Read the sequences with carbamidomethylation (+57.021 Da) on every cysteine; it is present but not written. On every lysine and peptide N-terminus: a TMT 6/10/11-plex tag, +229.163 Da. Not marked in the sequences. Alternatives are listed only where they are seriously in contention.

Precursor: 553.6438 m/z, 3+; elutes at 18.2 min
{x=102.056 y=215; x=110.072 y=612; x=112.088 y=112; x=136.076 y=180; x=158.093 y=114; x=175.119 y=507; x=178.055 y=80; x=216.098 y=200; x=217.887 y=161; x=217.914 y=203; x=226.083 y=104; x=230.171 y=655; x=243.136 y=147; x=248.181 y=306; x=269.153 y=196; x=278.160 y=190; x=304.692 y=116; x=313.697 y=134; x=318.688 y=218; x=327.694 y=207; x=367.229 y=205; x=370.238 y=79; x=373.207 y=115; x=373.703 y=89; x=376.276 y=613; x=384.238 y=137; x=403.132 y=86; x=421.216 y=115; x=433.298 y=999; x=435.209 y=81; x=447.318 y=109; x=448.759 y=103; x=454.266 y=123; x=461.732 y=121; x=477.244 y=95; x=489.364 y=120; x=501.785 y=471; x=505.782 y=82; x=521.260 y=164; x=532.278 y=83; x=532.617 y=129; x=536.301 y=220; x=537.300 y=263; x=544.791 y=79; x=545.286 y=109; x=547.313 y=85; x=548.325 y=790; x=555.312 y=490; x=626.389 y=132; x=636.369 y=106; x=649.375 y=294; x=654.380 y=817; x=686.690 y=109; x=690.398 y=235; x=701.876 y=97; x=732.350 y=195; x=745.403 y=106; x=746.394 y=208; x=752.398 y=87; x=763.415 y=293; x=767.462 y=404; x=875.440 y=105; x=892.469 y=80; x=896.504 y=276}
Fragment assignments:
y1 +K	376.276
y2 +G	433.298
y3 +D	548.325
y4 +T	649.375
y5 +N	763.415
y6 +E	892.469
b1 +H	367.229
b2 +S	454.266
b3 +T	555.312
b3(2+)	278.160
b4 +V	654.380
b4(2+)	327.694
b5 +L	767.462
b5(2+)	384.238
b6 +E	896.504
b6(2+)	448.759
b7(2+) +N	505.782
y5-H2O	745.403
y5-NH3	746.394
y5-H2O(2+)	373.207
y5-NH3(2+)	373.703
y6-NH3	875.440
b3-H2O	537.300
b3-H2O(2+)	269.153
b4-H2O	636.369
b4-H2O(2+)	318.688
a4	626.389
NT internal	216.098
LE internal	243.136
imm E	102.056
imm H	110.072
tag ion	230.171
Rank 1: HSTVLENTDGK [99%]
Error: +3.3 ppm
Intensity explained: 66%
Source protein: Melanotransferrin (Meltf, A6IRV3)
Measured neutral mass: 1657.910 Da
Residues whose order the peaks leave open: none

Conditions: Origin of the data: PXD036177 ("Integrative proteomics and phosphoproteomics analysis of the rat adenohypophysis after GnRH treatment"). The sample is from Rattus norvegicus. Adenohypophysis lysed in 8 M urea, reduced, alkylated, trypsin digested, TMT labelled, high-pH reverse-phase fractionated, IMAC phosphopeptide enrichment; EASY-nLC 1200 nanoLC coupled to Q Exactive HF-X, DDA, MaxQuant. Experimental condition: material: adenohypophysis; multiplexed conditions: negative control and GnRH (gonadorelin) treated. The proteins were cleaved with trypsin. Fragmentation method: HCD.